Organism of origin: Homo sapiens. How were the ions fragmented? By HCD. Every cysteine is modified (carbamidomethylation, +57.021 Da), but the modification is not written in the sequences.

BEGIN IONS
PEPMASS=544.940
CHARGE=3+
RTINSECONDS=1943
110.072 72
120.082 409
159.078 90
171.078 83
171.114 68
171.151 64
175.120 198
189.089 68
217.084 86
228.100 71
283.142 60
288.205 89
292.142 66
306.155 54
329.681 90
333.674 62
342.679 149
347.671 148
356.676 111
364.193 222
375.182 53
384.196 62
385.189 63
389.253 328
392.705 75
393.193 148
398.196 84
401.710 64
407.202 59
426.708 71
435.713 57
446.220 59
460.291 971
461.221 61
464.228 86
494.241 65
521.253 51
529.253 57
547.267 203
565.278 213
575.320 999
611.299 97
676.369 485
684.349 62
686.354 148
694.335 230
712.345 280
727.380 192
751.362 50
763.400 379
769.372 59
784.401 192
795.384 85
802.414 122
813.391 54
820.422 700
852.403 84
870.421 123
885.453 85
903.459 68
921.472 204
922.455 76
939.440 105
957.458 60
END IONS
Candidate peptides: {"TPGHTAFTGSTDATIR": "99%"}
Intensity explained: 82%
Cleavages seen: 12 of 15
Taxon: Homo sapiens
Measured neutral mass: 1631.798 Da
Stretches of unproven order: T1-H4
Fragment assignments:
y_1: 175.120
y_2: 288.205
y_3: 389.253
y_4: 460.291
y_5: 575.320
y_6: 676.369
y_7: 763.400
y_8: 820.422
y_9: 921.472
b_4: 393.193
b_5: 494.241
b_6: 565.278
b_6++: 283.142
b_7: 712.345
b_7++: 356.676
b_8: 813.391
b_8++: 407.202
b_9: 870.421
b_9++: 435.713
b_10: 957.458
y_6-H2O++: 329.681
y_8-H2O: 802.414
y_8-H2O++: 401.710
y_9-H2O: 903.459
b_4-H2O: 375.182
b_6-H2O: 547.267
b_7-H2O: 694.335
b_7-H2O++: 347.671
b_8-H2O: 795.384
b_8-H2O++: 398.196
b_9-H2O: 852.403
b_9-H2O++: 426.708
b_10-H2O: 939.440
a_2: 171.114
a_7: 684.349
int(TG): 159.078
int(ST-H2O): 171.078
int(ST): 189.089
int(TD): 217.084
int(PGH): 292.142
int(PGHTA): 464.228
int(PGHTAF): 611.299
immonium H: 110.072
immonium F: 120.082